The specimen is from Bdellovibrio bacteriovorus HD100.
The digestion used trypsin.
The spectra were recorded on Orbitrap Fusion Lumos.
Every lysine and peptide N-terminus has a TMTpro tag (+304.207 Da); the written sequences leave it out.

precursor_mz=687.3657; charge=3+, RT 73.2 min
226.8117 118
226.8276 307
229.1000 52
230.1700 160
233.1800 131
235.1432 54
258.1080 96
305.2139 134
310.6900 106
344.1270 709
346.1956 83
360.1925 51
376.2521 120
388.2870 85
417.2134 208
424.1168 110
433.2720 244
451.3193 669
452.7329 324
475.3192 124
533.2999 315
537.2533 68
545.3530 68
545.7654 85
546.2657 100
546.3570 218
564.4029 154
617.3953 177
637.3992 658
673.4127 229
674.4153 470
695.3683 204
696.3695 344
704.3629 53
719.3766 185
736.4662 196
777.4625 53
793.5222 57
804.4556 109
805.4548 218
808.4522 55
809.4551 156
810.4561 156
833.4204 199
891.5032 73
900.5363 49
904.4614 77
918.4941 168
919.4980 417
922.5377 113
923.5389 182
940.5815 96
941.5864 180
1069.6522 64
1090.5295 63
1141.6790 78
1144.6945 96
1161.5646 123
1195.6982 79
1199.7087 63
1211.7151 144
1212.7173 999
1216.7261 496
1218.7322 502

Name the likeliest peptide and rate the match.
NNWNAEGAYVWK [high, 99%]

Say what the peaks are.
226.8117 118 none
226.8276 307 none
229.1000 52 none
230.1700 160 none
233.1800 131 none
235.1432 54 none
258.1080 96 internal AEG
305.2139 134 whole tag
310.6900 106 y2-NH3^2+
344.1270 709 none
346.1956 83 none
360.1925 51 none
376.2521 120 none
388.2870 85 none
417.2134 208 none
424.1168 110 none
433.2720 244 none
451.3193 669 y1
452.7329 324 none
475.3192 124 none
533.2999 315 b2
537.2533 68 none
545.3530 68 none
545.7654 85 none
546.2657 100 none
546.3570 218 none
564.4029 154 none
617.3953 177 none
637.3992 658 y2
673.4127 229 none
674.4153 470 none
695.3683 204 none
696.3695 344 none
704.3629 53 none
719.3766 185 b3
736.4662 196 y3
777.4625 53 none
793.5222 57 none
804.4556 109 none
805.4548 218 none
808.4522 55 none
809.4551 156 none
810.4561 156 none
833.4204 199 b4
891.5032 73 none
900.5363 49 none
904.4614 77 b5
918.4941 168 none
919.4980 417 none
922.5377 113 none
923.5389 182 none
940.5815 96 none
941.5864 180 none
1069.6522 64 none
1090.5295 63 b7
1141.6790 78 none
1144.6945 96 none
1161.5646 123 b8
1195.6982 79 none
1199.7087 63 none
1211.7151 144 none
1212.7173 999 none
1216.7261 496 none
1218.7322 502 none